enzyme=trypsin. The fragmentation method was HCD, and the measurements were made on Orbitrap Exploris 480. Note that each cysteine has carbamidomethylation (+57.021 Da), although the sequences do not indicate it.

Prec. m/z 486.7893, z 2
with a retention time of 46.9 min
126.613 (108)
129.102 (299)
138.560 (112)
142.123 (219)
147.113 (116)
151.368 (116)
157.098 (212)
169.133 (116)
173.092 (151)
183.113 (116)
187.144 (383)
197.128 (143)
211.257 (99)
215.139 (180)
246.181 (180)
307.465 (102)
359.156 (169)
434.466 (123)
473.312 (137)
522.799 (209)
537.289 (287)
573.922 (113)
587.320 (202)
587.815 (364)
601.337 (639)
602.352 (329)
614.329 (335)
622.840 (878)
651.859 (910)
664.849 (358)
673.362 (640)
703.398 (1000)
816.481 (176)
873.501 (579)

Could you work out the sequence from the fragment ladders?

The precursor, m/z 486.7893 with charge state 2+, has neutral mass 971.564 Da.

y ions, from the C-terminus, starting at water plus a proton (19.018):
y1 147.113: +128.095 = K
y2 246.181: +99.068 = V
y ion 473.312: +227.131 = a gap that fits A + R, or L/I + N, or Q + V (order open)
y ion 602.352: +129.040 = E
y ion 703.398: +101.046 = T
y ion 816.481: +113.083 = L/I
y ion 873.501: +57.020 = G
Last y ion to MH+: 99.07 = V

So far the sequence reads VGLTE[gap 227.131]VK, with masses in place of the unread parts. I and L are not distinguished.

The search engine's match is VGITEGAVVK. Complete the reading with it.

227.131 = GAV (calculated 227.127)
The peptide's calculated mass is 971.565 Da.

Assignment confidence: almost certain
Peak assignments:
703.398,y7
873.501,y9
602.352,y6
129.102,a2
157.098,b2
246.181,y2
816.481,y8
359.156,int. TEGA
473.312,y5
147.113,y1